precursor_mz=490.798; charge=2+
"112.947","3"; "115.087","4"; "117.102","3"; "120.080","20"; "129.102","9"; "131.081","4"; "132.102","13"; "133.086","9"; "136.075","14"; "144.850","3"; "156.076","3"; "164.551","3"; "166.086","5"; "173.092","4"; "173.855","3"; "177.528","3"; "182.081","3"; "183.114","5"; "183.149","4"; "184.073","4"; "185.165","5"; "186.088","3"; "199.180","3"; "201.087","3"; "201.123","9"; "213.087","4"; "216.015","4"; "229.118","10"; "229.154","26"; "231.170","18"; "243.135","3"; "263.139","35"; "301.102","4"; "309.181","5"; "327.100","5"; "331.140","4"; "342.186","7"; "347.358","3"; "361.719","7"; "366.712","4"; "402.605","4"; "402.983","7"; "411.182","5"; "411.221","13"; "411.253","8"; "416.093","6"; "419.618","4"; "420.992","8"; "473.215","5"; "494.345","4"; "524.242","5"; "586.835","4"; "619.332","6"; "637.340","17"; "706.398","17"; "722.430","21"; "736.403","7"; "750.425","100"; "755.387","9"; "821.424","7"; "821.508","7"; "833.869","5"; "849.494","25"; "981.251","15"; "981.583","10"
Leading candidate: GQRPPTIVL
Certainty: secure, 98%
Mods: none; Elemental formula: C44H77N13O12; Monoisotopic mass: 979.5815 Da; Intensity explained: 36%; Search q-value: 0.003; Species: Homo sapiens; Observed mass: 979.581 Da; Residues the ladder does not order: G1-Q2, P4-T6
Annotation:
  750.425 b7
  849.494 b8
  722.430 a7
  231.170 y2
  637.340 b6
  132.102 y1
  342.186 b3
  619.332 b6-H2O
  366.712 b7-H2O++
  186.088 b2

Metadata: The biological material was derived from Homo sapiens. MHC-I associated peptides dried, solubilized in 5% ACN/4% formic acid, separated on 25 cm Aurora C18 column with 106-min gradient on Vanquish Neo UHPLC; Orbitrap Ascend, DDA with HCD 27%. Conditions of this sample: strain: CAMA-1; material: cell line; health: breast adenocarcinoma (HR+); treatment: abemaciclib. Digestion enzyme: none used. Data were collected on LTQ FT.